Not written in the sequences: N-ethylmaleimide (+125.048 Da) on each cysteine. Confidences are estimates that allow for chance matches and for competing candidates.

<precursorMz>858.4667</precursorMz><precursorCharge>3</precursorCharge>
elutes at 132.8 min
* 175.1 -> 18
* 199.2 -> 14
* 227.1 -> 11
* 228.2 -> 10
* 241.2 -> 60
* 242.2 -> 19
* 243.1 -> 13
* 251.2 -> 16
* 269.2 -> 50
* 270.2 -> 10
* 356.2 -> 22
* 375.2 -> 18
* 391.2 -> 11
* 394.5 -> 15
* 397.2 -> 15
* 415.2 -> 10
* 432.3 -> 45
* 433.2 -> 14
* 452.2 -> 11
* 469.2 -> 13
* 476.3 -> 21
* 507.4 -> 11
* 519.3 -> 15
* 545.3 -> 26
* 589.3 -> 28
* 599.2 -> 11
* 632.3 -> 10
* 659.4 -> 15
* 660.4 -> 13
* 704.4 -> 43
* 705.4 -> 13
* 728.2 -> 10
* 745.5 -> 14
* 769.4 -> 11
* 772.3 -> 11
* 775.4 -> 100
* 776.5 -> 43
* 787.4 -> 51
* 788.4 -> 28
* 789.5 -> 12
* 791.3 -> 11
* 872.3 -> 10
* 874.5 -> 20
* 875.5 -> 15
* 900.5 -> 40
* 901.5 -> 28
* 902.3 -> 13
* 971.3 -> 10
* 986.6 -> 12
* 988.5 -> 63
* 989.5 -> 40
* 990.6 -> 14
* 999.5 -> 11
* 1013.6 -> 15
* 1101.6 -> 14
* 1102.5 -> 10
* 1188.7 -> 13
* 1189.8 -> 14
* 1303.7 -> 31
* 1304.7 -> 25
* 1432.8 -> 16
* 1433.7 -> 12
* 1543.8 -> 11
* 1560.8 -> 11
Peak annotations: {"175.1": "y1", "375.2": "y3", "476.3": "y4", "589.3": "y5", "704.4": "y6", "775.4": "y7", "874.5": "y8", "988.5": "y9", "1101.6": "y10", "1188.7": "y11", "1303.7": "y12", "1432.8": "y13", "1560.8": "y14", "269.2": "b2", "432.3": "b3", "545.3": "b4", "659.4": "b5", "787.4": "b6", "900.5": "b7", "1013.6": "b8", "1543.8": "y14-NH3", "251.2": "b2-H2O", "769.4": "b6-H2O", "241.2": "a2", "433.2": "b3 iso1", "705.4": "y6 iso1", "776.5": "y7 iso1", "788.4": "b6 iso1", "901.5": "b7 iso1", "989.5": "y9 iso1", "1102.5": "y10 iso1", "1304.7": "y12 iso1", "1433.7": "y13 iso1"}
ID: (+42.01)-IIYLNQLLQEDSLNVADLTSLR (good)
Modifications: acetylation on the N-terminus | Formula: C114H189N29O38 | Monoisotopic mass: 2572.3748 Da | Mass error: +1.3 ppm | Explained intensity: 71% | From protein: Proteasome activator complex subunit 2 (PSME2, Q9UL46) | Location: 40-61 | Observed mass: 2572.378 Da | Stretches of unproven order: I1-I2, S20-L21

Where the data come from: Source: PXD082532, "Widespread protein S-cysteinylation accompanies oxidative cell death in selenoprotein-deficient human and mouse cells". The study's record names Homo sapiens and Mus musculus. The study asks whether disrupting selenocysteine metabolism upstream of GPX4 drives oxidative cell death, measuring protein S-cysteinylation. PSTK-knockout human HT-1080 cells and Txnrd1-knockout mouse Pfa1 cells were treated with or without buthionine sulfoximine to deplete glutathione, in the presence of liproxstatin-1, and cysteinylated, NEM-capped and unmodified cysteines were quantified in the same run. Sample conditions: extract: in-gel tryptic digest. Cleaved with trypsin. Peptides were fragmented with HCD and the spectra were recorded on Orbitrap Fusion Lumos. Fragment masses are of low resolution, good to about 0.5 m/z.